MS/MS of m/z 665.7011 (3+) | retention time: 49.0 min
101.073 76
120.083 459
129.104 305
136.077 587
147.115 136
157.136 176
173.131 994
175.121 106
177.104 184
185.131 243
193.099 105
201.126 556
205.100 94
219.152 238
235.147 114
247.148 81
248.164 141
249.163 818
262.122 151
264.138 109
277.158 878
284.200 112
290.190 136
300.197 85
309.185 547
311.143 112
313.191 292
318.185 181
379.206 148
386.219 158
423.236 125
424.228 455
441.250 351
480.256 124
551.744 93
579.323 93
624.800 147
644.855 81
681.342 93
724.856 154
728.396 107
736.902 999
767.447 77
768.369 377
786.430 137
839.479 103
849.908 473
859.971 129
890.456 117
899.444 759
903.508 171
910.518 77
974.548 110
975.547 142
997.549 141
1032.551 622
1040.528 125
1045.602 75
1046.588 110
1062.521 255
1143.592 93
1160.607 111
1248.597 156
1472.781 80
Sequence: IYFVPSKQPDQIVTMTK (confidence 99%)
Elemental formula: C92H147N21O26S
Intensity explained: 45%
Bonds covered: 11 of 16
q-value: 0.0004
Precursor neutral mass: 1994.081 Da
Order not shown by the fragments: I1-Y2, P5-S6, P9-I12
Peaks accounted for:
| m/z | ion |
|---|---|
| 736.902 | y13^2 |
| 277.158 | b2 |
| 249.163 | a2 |
| 1032.551 | y9 |
| 136.077 | imm(Y) |
| 120.083 | imm(F) |
| 424.228 | b3 |
| 441.250 | int PSKQ |
| 129.104 | y1-18 |
| 313.191 | int PSK |
| 379.206 | y3 |
| 248.164 | y2 |
| 786.430 | y14^2 |
| 147.115 | y1 |
| 859.971 | y15^2 |
| 480.256 | y4 |
| 1160.607 | y10 |
| 1143.592 | y10-17 |
| 579.323 | y5 |
| 644.855 | y11^2 |
| 101.073 | imm(Q) |

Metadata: The sample: material: bacterial cells; medium: meat simulation medium; time: exponential growth phase. The peptides come from proteins digested with trypsin. The spectra come from Q Exactive HF-X, and fragmentation was by HCD.